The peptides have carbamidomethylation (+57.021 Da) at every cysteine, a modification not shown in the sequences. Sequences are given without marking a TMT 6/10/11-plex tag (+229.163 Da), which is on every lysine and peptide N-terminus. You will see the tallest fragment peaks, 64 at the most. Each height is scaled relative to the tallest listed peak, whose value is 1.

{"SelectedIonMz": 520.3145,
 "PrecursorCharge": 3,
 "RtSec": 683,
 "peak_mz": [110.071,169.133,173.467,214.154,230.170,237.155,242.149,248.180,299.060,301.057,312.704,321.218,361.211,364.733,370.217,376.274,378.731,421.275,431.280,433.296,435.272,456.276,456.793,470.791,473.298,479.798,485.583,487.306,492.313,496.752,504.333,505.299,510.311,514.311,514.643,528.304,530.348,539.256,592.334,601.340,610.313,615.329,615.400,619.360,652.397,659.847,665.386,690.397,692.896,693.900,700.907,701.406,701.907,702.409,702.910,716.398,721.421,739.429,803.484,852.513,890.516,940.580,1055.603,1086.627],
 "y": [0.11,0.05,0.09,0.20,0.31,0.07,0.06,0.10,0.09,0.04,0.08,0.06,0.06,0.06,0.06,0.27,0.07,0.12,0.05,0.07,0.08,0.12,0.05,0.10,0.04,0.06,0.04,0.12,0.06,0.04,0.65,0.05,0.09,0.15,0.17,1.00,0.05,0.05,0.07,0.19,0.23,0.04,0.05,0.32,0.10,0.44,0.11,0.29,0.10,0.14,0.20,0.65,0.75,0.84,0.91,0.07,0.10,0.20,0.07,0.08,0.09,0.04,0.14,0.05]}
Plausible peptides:
1. SRPVSLADQK (confident)
Modifications: only the fixed ones
Formula: C62[13C]8H121N17[15N]2O20
Monoisotopic mass: 1557.9244 Da
Explained intensity: 42%
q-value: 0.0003
Protein's organism: Chaetomium thermophilum
Measured neutral mass: 1557.922 Da
Fragment assignments:
- 230.170: tag ion
- 237.155: b2++
- 370.217: b5-NH3++
- 376.274: y1
- 378.731: b5++
- 435.272: b6++
- 456.276: b2-NH3
- 470.791: b7++
- 473.298: b2
- 487.306: y2-NH3
- 504.333: y2
- 514.311: precursor-H2O+++
- 514.643: precursor-NH3+++
- 528.304: b8++
- 592.334: b9++
- 619.360: y3
- 652.397: b4-NH3
- 690.397: y4
- 739.429: b5-NH3
- 803.484: y5
- 852.513: b6-NH3
- 890.516: y6
- 940.580: b7
- 1055.603: b8
- 1086.627: y8

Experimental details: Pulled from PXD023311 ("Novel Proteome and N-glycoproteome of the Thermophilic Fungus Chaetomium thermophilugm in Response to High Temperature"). Sample: Thermochaetoides thermophila. Conditions of this sample: strain: CGMCC 3.17990; material: mycelium; medium: CCM medium; time: 3 days growth; temperature: 30, 50 and 55 °C mixed in one TMT set; fraction: 12. Proteins were digested with trypsin. Instrument: Q Exactive Plus (fragmentation by HCD).